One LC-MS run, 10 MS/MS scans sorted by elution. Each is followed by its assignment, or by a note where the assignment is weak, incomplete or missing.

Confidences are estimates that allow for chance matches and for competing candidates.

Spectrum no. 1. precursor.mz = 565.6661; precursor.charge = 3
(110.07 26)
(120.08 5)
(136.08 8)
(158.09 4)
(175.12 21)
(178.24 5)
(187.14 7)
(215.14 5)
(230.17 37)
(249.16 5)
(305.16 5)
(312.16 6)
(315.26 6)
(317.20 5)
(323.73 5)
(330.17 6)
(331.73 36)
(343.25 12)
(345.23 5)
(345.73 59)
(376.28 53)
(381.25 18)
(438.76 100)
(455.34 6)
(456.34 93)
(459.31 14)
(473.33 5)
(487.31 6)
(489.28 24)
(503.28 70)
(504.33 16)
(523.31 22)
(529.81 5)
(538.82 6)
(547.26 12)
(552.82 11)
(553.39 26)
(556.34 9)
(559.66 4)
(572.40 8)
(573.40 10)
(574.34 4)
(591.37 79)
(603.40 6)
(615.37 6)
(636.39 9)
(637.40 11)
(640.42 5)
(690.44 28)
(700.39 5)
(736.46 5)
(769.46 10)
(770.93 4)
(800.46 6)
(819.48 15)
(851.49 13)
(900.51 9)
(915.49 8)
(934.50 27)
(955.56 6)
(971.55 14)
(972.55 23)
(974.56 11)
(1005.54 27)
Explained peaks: 110.07 = Imm-H | 230.17 = tag ion | 315.26 = a1 | 343.25 = b1 | 345.73 = b4^2+ | 376.28 = y1 | 381.25 = b5^2+ | 438.76 = b6^2+ | 456.34 = b2 | 487.31 = y2-NH3 | 503.28 = b7^2+ | 504.33 = y2 | 552.82 = b8^2+ | 553.39 = b3 | 559.66 = precursor-H2O^3+ | 574.34 = y3-NH3 | 591.37 = y3 | 819.48 = y5 | 934.50 = y6
Likeliest peptide: (+229.16)-LLPHAN(+0.98)EVSQK(+229.16)
Est. probability: 0.99

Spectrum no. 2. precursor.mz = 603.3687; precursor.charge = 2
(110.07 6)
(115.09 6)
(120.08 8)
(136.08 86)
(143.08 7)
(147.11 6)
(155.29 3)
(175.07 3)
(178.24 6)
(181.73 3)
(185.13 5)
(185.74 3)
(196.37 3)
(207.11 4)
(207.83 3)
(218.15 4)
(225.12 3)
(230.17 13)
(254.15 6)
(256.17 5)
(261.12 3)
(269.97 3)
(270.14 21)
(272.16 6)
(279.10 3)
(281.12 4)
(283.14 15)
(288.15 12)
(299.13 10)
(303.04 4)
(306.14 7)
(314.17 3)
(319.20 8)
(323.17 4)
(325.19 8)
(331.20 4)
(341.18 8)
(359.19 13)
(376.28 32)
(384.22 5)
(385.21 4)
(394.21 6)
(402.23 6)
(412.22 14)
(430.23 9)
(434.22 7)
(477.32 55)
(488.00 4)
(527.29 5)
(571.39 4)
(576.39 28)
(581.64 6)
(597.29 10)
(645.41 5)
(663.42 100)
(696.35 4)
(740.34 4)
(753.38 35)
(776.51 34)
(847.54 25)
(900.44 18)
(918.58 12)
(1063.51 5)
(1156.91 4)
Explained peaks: 115.09 = int(AA-CO) | 143.08 = int(AA) | 175.07 = b2 | 185.13 = int(IA) | 230.17 = tag ion | 254.15 = int(SIA-H2O) | 256.17 = int(IAA) | 270.14 = b3-H2O | 272.16 = int(SIA) | 288.15 = b3 | 331.20 = a4 | 341.18 = b4-H2O | 359.19 = b4 | 376.28 = y1 | 402.23 = a5 | 412.22 = b5-H2O | 430.23 = b5 | 477.32 = y2 | 576.39 = y3 | 645.41 = y4-H2O | 663.42 = y4 | 776.51 = y5 | 847.54 = y6 | 918.58 = y7
Likeliest peptide: SSIAAISVTK(+229.16)
Est. probability: 0.99

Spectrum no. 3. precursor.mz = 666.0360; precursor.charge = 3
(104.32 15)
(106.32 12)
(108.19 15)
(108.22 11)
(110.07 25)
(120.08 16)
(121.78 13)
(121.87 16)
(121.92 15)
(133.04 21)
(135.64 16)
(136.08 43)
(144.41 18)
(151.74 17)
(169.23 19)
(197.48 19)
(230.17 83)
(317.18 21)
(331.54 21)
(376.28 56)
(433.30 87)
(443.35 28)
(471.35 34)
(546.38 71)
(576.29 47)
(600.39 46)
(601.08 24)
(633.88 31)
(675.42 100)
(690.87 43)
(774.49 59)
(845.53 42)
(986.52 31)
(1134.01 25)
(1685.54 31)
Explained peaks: 133.04 = Imm-C(cam) | 136.08 = Imm-Y | 230.17 = tag ion | 376.28 = y1 | 433.30 = y2 | 443.35 = a2 | 471.35 = b2 | 546.38 = y3 | 576.29 = b7^2+ | 600.39 = b3 | 675.42 = y4 | 774.49 = y5 | 845.53 = y6
Likeliest peptide: K(+229.16)LENC(+57.02)NYAVELGK(+229.16)
Est. probability: 0.75
Close rivals: (+229.16)-KLENC(+57.02)NYAVELGK(+229.16) - 0.15; K(+229.16)IENC(+57.02)NYAVELGK(+229.16) - 0.05

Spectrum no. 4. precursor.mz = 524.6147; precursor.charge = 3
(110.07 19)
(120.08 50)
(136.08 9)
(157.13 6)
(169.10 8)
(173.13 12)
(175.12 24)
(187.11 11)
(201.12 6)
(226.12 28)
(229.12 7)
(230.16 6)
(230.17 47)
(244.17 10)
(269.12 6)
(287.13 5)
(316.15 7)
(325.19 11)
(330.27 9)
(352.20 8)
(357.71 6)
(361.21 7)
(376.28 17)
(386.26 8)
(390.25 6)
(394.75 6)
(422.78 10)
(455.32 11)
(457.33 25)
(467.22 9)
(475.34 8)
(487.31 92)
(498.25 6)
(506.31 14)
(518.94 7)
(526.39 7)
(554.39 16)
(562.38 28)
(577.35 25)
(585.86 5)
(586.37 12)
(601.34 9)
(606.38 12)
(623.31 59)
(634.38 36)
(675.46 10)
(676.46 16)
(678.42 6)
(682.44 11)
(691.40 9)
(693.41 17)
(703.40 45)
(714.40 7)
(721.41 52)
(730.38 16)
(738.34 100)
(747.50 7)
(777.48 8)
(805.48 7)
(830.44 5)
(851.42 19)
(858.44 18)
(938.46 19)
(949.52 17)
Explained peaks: 120.08 = Imm-F | 136.08 = Imm-Y | 173.13 = int(SI-CO) | 175.12 = y1 | 201.12 = int(SI) | 229.12 = int(ID) | 230.17 = tag ion | 287.13 = y2-NH3 | 316.15 = int(SID) | 330.27 = a1 | 352.20 = b4-H2O^2+ | 361.21 = b4^2+ | 467.22 = y3 | 487.31 = b2 | 518.94 = precursor-NH3^3+ | 606.38 = a3 | 623.31 = y5 | 634.38 = b3 | 693.41 = a4 | 703.40 = b4-H2O | 721.41 = b4 | 738.34 = y6 | 851.42 = y7 | 938.46 = y8 | 949.52 = b6
Likeliest peptide: K(+229.16)EFSIDVGYER
Est. probability: 0.90

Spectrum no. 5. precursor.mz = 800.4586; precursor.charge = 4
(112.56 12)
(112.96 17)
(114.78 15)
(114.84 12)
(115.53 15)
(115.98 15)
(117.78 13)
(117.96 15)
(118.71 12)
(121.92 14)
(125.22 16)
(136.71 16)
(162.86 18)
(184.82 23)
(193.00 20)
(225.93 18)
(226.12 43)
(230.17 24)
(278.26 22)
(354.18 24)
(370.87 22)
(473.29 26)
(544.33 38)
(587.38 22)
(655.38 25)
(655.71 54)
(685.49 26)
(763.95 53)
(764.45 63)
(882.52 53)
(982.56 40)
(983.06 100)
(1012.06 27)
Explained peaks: 226.12 = int(APG) | 230.17 = tag ion | 354.18 = int(QPQ) | 473.29 = b2 | 544.33 = b3 | 587.38 = y4 | 655.38 = y16^3+ | 655.71 = y16^3+ M+1 | 763.95 = y11^2+ | 764.45 = y11^2+ M+1 | 882.52 = b6 | 982.56 = y16^2+
Likeliest peptide: DK(+229.16)APLQPQQPPATAPGIADEK(+229.16)PGGK(+229.16)
Est. probability: 0.90

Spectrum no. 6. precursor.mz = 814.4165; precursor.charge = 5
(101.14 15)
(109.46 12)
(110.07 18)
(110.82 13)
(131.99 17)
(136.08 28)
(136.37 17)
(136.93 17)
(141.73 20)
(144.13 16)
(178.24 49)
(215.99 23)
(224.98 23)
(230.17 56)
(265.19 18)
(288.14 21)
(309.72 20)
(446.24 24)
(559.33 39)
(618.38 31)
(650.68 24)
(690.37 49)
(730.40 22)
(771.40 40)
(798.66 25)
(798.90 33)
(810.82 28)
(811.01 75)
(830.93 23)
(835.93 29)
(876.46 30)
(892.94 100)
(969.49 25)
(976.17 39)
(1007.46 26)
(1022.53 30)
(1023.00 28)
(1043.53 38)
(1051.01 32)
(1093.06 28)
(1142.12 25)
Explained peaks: 110.07 = Imm-H | 136.08 = Imm-Y | 230.17 = tag ion | 446.24 = b2 | 559.33 = b3 | 618.38 = y3 | 690.37 = b4 | 730.40 = y4-NH3 | 771.40 = b9^2+ | 810.82 = precursor-NH3^5+ | 811.01 = precursor-NH3^5+ M+1 | 876.46 = y5 | 892.94 = b11^2+ | 976.17 = b19^3+ | 1051.01 = b14^2+
Likeliest peptide: (+229.16)-SEIMYSDEK(+229.16)QDVC(+57.02)GPLEK(+229.16)EHQEENQK(+229.16) with an M+1 precursor
Est. probability: 0.90

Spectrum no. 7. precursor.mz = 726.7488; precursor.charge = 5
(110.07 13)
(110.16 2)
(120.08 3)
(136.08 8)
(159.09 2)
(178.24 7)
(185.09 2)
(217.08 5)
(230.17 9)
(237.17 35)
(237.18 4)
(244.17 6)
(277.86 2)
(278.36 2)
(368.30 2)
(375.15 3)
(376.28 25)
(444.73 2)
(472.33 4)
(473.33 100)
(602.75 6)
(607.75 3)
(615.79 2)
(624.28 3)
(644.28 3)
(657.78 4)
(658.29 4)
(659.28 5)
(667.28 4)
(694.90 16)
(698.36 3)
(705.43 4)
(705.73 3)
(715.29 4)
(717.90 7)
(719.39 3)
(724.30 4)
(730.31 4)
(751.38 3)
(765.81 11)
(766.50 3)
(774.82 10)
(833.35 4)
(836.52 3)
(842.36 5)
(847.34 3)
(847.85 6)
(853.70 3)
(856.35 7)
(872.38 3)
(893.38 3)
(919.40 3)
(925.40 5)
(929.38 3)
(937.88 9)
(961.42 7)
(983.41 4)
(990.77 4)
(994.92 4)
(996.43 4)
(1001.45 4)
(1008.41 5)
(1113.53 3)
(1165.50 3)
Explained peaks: 110.07 = Imm-H | 120.08 = Imm-F | 136.08 = Imm-Y | 217.08 = b2 | 230.17 = tag ion | 237.17 = y2^2+ | 375.15 = b4 | 376.28 = y1 | 473.33 = y2 | 607.75 = b11-H2O^2+ | 659.28 = b6 | 667.28 = b12^2+ | 715.29 = b13-H2O^2+ | 724.30 = b13^2+ | 730.31 = b7 | 765.81 = b14-H2O^2+ | 774.82 = b14^2+ | 847.34 = b15-H2O^2+ | 856.35 = b15^2+ | 893.38 = b8 | 929.38 = b16-NH3^2+ | 937.88 = b16^2+ | 996.43 = b26^3+ | 1008.41 = b9
Likeliest peptide: TDASFHAYDSHTNTYYLQTFGHNTVDAVPK(+229.16)
Est. probability: 0.90

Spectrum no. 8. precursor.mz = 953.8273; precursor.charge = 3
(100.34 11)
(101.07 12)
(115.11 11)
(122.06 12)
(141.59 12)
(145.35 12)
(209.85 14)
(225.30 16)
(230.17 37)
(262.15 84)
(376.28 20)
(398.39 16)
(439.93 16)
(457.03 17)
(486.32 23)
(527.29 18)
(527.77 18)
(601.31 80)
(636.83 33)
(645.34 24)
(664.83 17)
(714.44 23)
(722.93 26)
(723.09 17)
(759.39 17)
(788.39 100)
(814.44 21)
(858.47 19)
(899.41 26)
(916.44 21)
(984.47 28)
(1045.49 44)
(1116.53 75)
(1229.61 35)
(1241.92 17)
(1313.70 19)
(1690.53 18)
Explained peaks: 101.07 = a1 | 230.17 = tag ion | 262.15 = y2 | 486.32 = b2 | 527.29 = b7-H2O^2+ | 527.77 = b7-NH3^2+ | 601.31 = b8-NH3^2+ | 636.83 = b9-NH3^2+ | 645.34 = b9^2+ | 714.44 = b4 | 759.39 = b11^2+ | 788.39 = y8 | 899.41 = y9-NH3 | 916.44 = y9 | 1045.49 = y10 | 1116.53 = y11 | 1229.61 = y12
Likeliest peptide: QK(+229.16)EVNENFAIDLIAEQPVSGADSR
Est. probability: 0.90

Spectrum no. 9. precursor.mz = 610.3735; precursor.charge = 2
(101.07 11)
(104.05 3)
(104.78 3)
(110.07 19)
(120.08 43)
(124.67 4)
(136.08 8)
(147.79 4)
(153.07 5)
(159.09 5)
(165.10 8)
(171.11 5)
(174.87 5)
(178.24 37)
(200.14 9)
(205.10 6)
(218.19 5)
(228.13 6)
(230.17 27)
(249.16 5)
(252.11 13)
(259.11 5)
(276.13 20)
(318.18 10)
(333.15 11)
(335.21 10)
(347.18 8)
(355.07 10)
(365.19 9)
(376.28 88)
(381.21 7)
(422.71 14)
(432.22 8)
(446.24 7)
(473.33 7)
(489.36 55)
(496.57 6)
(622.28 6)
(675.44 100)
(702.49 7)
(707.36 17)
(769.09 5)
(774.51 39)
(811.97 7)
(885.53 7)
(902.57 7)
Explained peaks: 101.07 = Imm-Q | 120.08 = Imm-F | 159.09 = Imm-W | 171.11 = b2 | 200.14 = int(QV-CO) | 205.10 = int(GF) | 228.13 = int(QV) | 230.17 = tag ion | 276.13 = int(FQ) | 318.18 = b3 | 333.15 = int(GFQ) | 376.28 = y1 | 432.22 = int(GFQV) | 446.24 = b4 | 489.36 = y2 | 675.44 = y3 | 774.51 = y4 | 885.53 = y5-NH3 | 902.57 = y5
Likeliest peptide: LGFQVWLK(+229.16)
Est. probability: 0.99

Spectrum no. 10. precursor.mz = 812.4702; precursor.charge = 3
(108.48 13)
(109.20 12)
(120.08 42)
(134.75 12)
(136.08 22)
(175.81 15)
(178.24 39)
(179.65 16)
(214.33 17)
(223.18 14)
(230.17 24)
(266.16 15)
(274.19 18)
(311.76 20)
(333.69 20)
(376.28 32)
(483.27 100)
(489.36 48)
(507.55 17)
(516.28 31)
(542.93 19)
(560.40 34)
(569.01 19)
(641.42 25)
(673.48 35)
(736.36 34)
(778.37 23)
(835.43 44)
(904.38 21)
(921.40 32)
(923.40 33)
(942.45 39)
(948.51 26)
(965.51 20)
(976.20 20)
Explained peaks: 230.17 = tag ion | 376.28 = y1 | 489.36 = y2 | 516.28 = b10-H2O^2+ | 560.40 = y3 | 673.48 = y4 | 736.36 = b7 | 835.43 = b8 | 948.51 = b9
Likeliest peptide: VHAELADVLTEAVVDSILAIK(+229.16)
Est. probability: 0.90

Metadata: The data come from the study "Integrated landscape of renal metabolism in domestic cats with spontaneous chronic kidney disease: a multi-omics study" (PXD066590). The sample was sourced from Felis catus. The protease here was trypsin. What were the spectra measured on? Orbitrap Fusion Lumos.